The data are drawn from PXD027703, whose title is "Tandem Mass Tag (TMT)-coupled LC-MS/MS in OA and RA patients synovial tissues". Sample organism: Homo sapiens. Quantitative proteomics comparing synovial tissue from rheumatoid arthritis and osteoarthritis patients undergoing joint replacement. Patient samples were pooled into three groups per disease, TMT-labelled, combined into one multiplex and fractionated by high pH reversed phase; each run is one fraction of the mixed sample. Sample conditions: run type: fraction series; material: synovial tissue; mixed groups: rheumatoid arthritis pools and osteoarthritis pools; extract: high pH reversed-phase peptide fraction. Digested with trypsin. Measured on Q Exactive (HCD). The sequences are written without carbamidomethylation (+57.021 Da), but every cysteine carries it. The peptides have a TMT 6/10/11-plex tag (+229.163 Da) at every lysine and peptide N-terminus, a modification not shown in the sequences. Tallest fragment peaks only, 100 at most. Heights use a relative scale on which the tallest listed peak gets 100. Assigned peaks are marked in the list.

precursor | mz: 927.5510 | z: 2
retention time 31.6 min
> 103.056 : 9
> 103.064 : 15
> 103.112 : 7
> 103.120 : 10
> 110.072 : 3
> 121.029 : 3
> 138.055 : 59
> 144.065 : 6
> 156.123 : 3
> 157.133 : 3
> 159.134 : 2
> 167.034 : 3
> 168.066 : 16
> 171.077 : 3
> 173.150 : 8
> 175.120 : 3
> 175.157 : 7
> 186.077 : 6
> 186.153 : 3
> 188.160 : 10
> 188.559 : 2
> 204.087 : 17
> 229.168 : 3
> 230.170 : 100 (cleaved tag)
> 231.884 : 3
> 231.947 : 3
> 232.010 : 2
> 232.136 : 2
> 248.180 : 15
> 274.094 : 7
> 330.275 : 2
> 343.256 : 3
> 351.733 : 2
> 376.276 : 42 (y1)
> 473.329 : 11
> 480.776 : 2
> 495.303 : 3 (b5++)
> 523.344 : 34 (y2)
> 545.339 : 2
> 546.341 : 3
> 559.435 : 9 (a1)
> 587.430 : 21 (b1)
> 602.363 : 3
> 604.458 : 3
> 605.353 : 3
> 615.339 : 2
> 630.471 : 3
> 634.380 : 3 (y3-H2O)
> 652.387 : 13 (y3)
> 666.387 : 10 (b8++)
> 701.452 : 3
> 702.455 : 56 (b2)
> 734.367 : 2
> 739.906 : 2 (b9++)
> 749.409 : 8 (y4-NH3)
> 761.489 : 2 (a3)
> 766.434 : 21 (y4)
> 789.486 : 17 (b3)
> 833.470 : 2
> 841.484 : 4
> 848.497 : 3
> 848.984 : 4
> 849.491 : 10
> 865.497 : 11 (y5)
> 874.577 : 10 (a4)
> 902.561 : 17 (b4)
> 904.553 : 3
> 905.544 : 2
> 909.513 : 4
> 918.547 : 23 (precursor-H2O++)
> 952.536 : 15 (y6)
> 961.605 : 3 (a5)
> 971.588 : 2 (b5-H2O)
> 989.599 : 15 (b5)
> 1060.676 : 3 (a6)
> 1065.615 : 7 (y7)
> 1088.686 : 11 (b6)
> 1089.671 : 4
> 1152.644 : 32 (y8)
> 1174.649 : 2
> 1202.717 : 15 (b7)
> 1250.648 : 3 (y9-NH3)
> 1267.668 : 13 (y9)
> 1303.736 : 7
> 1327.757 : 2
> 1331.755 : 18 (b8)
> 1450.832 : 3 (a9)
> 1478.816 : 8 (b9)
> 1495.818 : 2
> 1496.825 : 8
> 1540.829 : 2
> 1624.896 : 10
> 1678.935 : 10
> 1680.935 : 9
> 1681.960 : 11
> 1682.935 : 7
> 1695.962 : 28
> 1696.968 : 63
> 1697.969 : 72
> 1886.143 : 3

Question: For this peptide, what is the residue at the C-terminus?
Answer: It is lysine (K).

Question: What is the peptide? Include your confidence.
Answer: KDSLSVNEFK (99%)

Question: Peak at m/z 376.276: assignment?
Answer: m/z 376.276 is due to y1, that is, the last residue (K), charge 1+.

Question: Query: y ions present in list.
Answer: y1, y2, y3, y4, y5, y6, y7, y8 and y9.